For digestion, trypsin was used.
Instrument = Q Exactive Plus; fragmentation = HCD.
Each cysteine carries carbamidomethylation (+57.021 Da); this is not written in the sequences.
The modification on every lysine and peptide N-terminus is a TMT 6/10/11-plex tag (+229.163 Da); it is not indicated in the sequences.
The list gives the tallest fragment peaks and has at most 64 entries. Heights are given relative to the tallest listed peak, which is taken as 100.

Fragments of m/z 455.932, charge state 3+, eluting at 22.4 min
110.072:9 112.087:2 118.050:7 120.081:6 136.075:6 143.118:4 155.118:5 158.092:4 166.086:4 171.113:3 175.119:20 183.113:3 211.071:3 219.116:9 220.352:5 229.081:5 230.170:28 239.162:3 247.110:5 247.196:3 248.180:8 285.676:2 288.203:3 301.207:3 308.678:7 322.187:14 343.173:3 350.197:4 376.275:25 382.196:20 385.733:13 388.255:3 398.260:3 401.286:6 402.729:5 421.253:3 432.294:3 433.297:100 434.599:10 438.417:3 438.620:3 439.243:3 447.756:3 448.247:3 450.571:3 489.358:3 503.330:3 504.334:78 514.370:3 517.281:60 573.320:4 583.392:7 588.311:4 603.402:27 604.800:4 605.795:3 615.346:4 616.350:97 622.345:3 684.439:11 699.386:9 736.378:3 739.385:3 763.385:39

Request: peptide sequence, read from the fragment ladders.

For the precursor at m/z 455.932 in charge state 3+, the neutral mass is 1364.774 Da.

y series, C-terminal residue first, counted from water plus a proton (19.018):
y1 376.275: +357.257 = K(+229.16)
y2 433.297: +57.022 = G
y3 504.334: +71.037 = A
y4 603.402: +99.068 = V
Remaining mass between the last y ion and MH+: 762.38 = a gap of unknown composition

Start at 1.007 (a proton) and follow the b series from the N-terminus:
b1 301.207: +300.200 = A with the terminal +229.16
b3 517.281: +216.074 = a mass that would fit D + T, or E + S
b4 616.350: +99.069 = V
b5 763.385: +147.035 = M(+15.99)

Together the steps give A<gap 216.074>VM[Oxidation]VAGK, with each open stretch written as its mass.

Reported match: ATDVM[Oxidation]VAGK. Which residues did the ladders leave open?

The gap of 216.074 is TD, calculated 216.075.
Peptide mass: 1364.774 Da (calculated).

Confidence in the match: confident, 99%
Peaks accounted for: y1 at 376.275, y2 at 433.297, y3 at 504.334, y4 at 603.402, b1 at 301.207, b3 at 517.281, b4 at 616.350, b5 at 763.385, b5-CH4SO at 699.386, precursor-CH4SO+++ at 434.599, internal VA-CO at 143.118, internal VA at 171.113, internal VM[Oxidation]-CO at 219.116, internal VM[Oxidation] at 247.110, intact tag at 230.170